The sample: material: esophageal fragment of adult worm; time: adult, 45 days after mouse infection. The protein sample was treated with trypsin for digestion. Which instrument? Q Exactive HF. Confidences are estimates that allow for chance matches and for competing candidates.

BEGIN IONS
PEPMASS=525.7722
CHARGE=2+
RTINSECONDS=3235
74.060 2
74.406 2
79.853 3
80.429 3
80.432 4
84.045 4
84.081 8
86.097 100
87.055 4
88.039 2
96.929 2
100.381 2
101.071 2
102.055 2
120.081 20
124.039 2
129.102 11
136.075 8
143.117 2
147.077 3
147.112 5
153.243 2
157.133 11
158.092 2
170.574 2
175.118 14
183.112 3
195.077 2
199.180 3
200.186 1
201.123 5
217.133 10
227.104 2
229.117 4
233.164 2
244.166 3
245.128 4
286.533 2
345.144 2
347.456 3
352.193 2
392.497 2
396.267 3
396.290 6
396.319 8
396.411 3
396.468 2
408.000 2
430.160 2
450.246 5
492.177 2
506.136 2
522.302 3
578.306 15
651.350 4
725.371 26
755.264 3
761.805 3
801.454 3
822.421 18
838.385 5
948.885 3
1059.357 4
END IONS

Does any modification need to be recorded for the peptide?
No, nothing to report.

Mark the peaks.
86.097 is Imm-L/I | 725.371 is y5+ | 120.081 is Imm-F | 822.421 is y6+ | 578.306 is y4+ | 175.118 is y1+ | 217.133 is internal PF-CO | 450.246 is y3+ | 201.123 is a2+ | 245.128 is internal PF | 229.117 is b2+ | 84.045 is Imm-Q-NH3 | 88.039 is Imm-D | 158.092 is y1-NH3+ | 101.071 is Imm-Q

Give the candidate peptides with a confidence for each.
LDPFQFQR (99%)

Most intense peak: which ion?
mz=86.097; ion=Imm-L/I; description=the immonium ion of leucine or isoleucine